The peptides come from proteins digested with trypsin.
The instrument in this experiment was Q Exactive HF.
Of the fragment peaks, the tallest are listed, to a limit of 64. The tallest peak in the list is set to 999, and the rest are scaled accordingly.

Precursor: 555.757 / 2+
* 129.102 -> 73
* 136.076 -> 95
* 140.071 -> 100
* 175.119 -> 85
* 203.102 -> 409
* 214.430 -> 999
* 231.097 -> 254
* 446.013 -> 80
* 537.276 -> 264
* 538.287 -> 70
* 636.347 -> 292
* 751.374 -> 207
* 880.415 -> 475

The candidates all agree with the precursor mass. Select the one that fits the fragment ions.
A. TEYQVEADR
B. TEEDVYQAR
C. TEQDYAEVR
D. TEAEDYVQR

B; TEEDVYQAR.

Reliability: very high, 99%
Explained peaks:
136.076  Imm-Y
175.119  y(1)
203.102  a(2)
231.097  b(2)
537.276  y(4)
636.347  y(5)
751.374  y(6)
880.415  y(7)